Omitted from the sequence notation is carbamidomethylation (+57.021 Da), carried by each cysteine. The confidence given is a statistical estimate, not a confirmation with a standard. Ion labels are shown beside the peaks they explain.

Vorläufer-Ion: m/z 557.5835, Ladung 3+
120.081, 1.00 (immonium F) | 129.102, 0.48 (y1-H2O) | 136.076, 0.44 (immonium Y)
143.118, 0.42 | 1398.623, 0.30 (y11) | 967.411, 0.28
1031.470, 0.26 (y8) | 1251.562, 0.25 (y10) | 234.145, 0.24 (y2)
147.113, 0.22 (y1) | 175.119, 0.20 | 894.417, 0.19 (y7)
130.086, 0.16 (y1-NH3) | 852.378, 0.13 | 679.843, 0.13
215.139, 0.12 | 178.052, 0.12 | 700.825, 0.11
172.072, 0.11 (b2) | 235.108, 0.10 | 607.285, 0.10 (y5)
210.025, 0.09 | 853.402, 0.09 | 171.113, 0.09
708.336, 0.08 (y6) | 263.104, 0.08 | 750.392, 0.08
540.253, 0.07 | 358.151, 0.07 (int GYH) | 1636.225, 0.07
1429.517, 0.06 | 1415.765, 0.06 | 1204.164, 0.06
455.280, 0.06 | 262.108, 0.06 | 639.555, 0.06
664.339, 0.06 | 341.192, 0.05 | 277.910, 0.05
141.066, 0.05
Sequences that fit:
* NGTFGYHWTNCVSK (0.99)
PTMs: only the fixed ones
Formula: C74H103N21O22S
Calculated mass: 1669.7307 Da
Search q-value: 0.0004
Protein match: Peptidase family M1 (SAMN05444388_110119, A0A1M5SSK7)
Location: 489-502
Measured neutral mass: 1669.729 Da
Order not fixed by the main ion series: N1-G2, G5-Y6, N10-V12

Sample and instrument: The sample was prepared from Flavobacterium johnsoniae. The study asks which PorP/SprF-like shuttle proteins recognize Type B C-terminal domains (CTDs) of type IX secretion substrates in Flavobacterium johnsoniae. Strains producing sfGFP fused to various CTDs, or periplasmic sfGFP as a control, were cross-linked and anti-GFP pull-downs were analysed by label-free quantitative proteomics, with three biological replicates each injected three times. Protease for the digest: trypsin. Instrument | Q Exactive Plus. Where isotope peaks gave a fragment's charge, it was converted to its singly charged m/z.